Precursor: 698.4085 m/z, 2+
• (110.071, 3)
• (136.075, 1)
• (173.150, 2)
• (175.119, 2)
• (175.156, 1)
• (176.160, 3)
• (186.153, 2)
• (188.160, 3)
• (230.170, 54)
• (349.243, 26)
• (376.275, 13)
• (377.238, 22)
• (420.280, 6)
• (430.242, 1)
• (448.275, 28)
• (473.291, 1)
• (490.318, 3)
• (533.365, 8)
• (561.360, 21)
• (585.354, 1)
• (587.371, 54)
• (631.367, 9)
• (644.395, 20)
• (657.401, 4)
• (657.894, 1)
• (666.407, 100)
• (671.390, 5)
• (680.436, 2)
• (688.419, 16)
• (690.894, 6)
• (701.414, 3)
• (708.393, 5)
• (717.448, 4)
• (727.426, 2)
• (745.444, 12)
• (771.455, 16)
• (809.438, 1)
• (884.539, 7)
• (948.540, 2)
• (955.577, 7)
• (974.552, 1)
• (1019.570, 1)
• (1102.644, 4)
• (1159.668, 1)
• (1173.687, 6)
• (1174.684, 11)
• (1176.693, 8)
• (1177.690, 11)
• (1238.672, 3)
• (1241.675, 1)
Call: (tmt)-FALM(ox)TPNK(tmt) - 99%
Monoisotopic mass: 1394.7998 Da | Error: +1.9 ppm | Cleavages seen: 7 of 7 | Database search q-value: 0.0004 | Organism: Rattus norvegicus
Annotated peaks:
ion	m/z
whole tag	230.170
a1	349.243
y1	376.275
b1	377.238
a2	420.280
b2	448.275
y2-17	473.291
y2	490.318
a3	533.365
b3	561.360
y3	587.371
b4-64	644.395
parent-64^2+	666.407
y4-17	671.390
y4	688.419
b4	708.393
b5-64	745.444
y5-64	771.455
b5	809.438
y6-64	884.539
y6	948.540
y7-64	955.577
y7	1019.570

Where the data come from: Species of origin: Rattus norvegicus. Protein digestion was performed with trypsin. Instrument: Q Exactive; fragmentation: HCD.